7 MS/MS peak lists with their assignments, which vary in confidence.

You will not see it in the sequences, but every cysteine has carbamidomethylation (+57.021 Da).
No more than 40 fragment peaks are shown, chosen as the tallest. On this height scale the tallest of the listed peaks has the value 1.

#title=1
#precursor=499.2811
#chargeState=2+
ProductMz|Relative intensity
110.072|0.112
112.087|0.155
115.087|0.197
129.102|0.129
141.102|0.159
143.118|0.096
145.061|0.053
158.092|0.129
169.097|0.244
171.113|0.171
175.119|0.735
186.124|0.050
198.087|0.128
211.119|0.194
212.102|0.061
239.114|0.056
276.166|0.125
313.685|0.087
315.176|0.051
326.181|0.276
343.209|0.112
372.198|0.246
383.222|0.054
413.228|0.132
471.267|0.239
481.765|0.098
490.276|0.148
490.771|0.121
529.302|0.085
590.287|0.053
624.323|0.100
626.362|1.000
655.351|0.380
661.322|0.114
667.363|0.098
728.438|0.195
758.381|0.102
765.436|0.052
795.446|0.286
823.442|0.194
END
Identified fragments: immonium R-NH3 = 112.087, internal-PA-CO = 141.102, b2 = 145.061, y1-NH3 = 158.092, internal-PA = 169.097, y1 = 175.119, b3-H2O = 198.087, y6^2+ = 313.685, internal-SAR = 315.176, y3-NH3 = 326.181, y3 = 343.209, b4 = 372.198, y7-NH3^2+ = 383.222, precursor-H2O^2+ = 490.276, precursor-NH3^2+ = 490.771, y6 = 626.362, b7 = 655.351, y7-NH3 = 765.436, a9 = 795.446, b9 = 823.442
Peptide call: GSARPSVPAR
Confidence in the match: almost certain, 99%

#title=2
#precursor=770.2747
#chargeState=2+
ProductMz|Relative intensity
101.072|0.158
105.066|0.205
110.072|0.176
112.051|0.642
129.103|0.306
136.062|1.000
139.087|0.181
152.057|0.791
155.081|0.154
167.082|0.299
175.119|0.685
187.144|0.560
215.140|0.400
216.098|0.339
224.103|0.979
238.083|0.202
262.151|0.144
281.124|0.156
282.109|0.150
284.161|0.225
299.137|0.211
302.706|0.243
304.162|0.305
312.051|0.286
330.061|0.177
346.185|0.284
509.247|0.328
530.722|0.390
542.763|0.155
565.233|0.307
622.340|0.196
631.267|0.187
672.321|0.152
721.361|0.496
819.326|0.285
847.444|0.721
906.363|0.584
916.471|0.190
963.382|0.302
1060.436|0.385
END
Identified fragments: y1 = 175.119, a2 = 187.144, b2 = 215.140, b3-H3PO4 = 284.161, internal-PGSG = 299.137, y2 = 304.162, y10-H3PO4^2+ = 530.722, y5-H3PO4 = 631.267, y7-H3PO4 = 819.326, y8-H3PO4 = 906.363, y9-H3PO4 = 963.382, y10-H3PO4 = 1060.436
Peptide call: TLS(ph)PGSGMS(ph)EEER
Confidence in the match: almost certain, 98%

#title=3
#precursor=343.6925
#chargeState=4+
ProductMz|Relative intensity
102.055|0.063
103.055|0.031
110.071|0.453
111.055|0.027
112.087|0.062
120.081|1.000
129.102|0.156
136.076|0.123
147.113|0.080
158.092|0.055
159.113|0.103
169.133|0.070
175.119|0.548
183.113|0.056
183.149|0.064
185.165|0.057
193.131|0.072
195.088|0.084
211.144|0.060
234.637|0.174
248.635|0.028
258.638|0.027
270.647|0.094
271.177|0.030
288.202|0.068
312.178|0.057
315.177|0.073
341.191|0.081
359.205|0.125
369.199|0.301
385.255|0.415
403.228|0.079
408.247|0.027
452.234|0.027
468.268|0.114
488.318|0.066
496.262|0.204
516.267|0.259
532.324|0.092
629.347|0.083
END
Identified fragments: immonium E = 102.055, immonium H = 110.071, immonium R-NH3 = 112.087, immonium F = 120.081, b2^2+ = 129.102, y1-NH3 = 158.092, y1 = 175.119, internal-GH = 195.088, y4^2+ = 258.638, y2 = 312.178, y5^2+ = 315.177, y3 = 369.199, y4 = 516.267, y5 = 629.347
Peptide call: KKGNESVLFGHR
Confidence in the match: almost certain, 99%

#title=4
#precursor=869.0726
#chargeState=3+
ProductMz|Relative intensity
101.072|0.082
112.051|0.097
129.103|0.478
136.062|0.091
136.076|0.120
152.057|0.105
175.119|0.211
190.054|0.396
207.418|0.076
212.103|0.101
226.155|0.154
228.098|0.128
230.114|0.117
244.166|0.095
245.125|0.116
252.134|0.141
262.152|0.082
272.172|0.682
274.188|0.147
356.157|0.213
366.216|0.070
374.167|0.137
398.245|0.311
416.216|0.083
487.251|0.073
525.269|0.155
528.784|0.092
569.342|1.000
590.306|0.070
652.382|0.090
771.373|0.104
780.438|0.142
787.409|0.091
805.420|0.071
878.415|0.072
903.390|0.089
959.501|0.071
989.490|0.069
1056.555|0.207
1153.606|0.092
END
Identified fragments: y1-H2O = 129.103, y2-H2O = 226.155, y2 = 244.166, y4 = 398.245, b4 = 416.216, y9-H3PO4 = 805.420, y9 = 903.390
Peptide call: KAESPLSDAAASPKPT(ph)APGPSS(ph)PGPK
Confidence in the match: less likely, 30%
Alternatives: KAESPLSDAAAS(ph)PKPTAPGPSS(ph)PGPK (less likely, 10%); KAESPLSDAAASPKPT(ph)APGPS(ph)SPGPK (less likely, 10%); something unlisted (about even, 50%)
Positional isomers that this scan does not fully resolve.

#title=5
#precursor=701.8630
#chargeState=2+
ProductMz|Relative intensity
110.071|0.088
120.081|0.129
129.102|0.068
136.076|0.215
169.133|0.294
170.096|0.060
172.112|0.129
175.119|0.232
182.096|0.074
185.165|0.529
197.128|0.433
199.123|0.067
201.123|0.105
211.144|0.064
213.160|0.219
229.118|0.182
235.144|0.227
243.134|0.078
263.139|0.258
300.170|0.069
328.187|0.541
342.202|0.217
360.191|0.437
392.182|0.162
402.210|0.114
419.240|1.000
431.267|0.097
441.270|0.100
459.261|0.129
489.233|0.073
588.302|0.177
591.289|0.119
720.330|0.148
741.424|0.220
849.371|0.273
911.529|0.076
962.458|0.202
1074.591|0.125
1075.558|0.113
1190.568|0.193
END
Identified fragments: immonium F = 120.081, y1 = 175.119, a2 = 185.165, internal-ID-CO = 201.123, b2 = 213.160, internal-ID = 229.118, internal-LE = 243.134, b3 = 328.187, internal-IDL = 342.202, y3-NH3 = 402.210, y3 = 419.240, b4 = 441.270, y5 = 591.289, y6 = 720.330, y7 = 849.371, y8 = 962.458, y10 = 1190.568
Peptide call: VIDLLEEGDPFR
Confidence in the match: almost certain, 99%

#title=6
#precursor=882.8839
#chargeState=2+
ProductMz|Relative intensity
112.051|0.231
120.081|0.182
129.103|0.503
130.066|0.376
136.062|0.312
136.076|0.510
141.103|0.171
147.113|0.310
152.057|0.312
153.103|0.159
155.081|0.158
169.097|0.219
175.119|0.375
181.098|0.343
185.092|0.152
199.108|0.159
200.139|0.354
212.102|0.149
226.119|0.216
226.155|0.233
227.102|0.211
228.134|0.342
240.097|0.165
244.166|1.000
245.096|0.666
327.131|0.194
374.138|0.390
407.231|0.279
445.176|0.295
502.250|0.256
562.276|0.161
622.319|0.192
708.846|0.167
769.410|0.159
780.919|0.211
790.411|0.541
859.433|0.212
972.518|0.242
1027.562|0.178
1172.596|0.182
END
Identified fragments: y1-H2O = 129.103, immonium Y = 136.076, y1 = 147.113, y2-H2O = 226.155, y2 = 244.166, internal-PM(ox)E = 374.138, y3 = 407.231, internal-PM(ox)EA = 445.176, y5 = 622.319, y13-H3PO4^2+ = 708.846, y7 = 790.411, y8-H3PO4 = 859.433, y9-H3PO4 = 972.518, y11-H3PO4 = 1172.596
Peptide call: YSPM(ox)EALS(ph)PASQYPK
Confidence in the match: almost certain, 99%

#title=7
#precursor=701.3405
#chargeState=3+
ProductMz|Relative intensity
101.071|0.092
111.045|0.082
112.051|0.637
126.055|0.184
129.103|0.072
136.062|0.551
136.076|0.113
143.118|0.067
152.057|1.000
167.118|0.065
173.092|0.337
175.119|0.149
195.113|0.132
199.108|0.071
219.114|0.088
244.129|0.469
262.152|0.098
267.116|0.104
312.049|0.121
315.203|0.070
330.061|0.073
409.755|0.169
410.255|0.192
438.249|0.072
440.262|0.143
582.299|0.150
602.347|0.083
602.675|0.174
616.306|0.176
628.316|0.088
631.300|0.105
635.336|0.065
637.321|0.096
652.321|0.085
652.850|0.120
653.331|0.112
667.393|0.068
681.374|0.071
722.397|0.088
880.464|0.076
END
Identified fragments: b2 = 173.092, y1 = 175.119, b3 = 244.129, y4 = 440.262, y13-H3PO4^2+ = 637.321, y7 = 722.397
Peptide call: TAAVPPPPPPSSS(ph)NPNAPAPR
Confidence in the match: about even, 55%
Alternatives: TAAVPPPPPPSS(ph)SNPNAPAPR (less likely, 20%); TAAVPPPPPPS(ph)SSNPNAPAPR (less likely, 15%)
Positional isomers that this scan does not fully resolve.

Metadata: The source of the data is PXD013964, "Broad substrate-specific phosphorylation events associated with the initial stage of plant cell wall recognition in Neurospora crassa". In terms of species, the sample is from Neurospora crassa. Digest: trypsin. What were the spectra measured on? Q Exactive.